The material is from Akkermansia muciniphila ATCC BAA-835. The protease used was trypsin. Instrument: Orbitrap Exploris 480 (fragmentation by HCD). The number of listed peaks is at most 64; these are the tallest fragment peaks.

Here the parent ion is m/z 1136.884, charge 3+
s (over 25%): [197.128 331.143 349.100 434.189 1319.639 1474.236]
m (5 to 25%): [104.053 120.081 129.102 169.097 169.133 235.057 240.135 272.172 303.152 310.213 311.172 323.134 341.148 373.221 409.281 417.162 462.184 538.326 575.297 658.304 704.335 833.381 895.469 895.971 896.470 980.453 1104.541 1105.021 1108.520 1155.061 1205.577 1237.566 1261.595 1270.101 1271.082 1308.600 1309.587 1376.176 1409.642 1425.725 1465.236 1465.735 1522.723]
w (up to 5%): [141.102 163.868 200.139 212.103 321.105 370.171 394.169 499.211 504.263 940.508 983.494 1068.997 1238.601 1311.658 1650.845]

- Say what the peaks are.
  272.17 is y(2) +PR, 373.22 is y(3) +T, 504.26 is y(4) +M, 575.30 is y(5) +A, 704.34 is y(6) +E, 833.38 is y(7) +E, 980.45 is y(8) +F, 1108.52 is y(9) +Q, 1237.57 is y(10) +E, 1308.60 is y(11) +A, 1409.64 is y(12) +T, 1522.72 is y(13) +L, 1650.85 is y(14) +K, 1069.00 is y(18)++, 1104.54 is y(19)++ +A, 1155.06 is y(20)++ +T, 1205.58 is y(21)++ +T, 1270.10 is y(22)++ +E, 1319.64 is y(23)++ +V, 1376.18 is y(24)++ +I, 1425.73 is y(25)++ +V, 1474.24 is y(26)++ +P, 235.06 is b(2) +MC, 349.10 is b(4) +GG, 462.18 is b(5) +I, 658.30 is b(7) +PV, 1261.60 is y(22)-NH3++, 1465.24 is y(26)-H2O++, 1465.74 is y(26)-NH3++, 321.11 is a(4), 434.19 is a(5), 169.13 is int(PV-CO), 197.13 is int(PV), 310.21 is int(IPV), 331.14 is int(CGGI), 409.28 is int(PVIV), 538.33 is int(PVIVE), 104.05 is immonium M, 120.08 is immonium F

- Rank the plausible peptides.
    MCGGIPVIVETTAENGWKLTAEQFEEAMTPR (99%)

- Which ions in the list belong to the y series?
  y2, y3, y4, y5, y6, y7, y8, y9, y10, y11, y12, y13, y14, y18, y19, y20, y21, y22, y23, y24, y25 and y26.

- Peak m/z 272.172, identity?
  The peak at m/z 272.172 belongs to y(2), i.e. the last 2 residues (PR), charge 1+.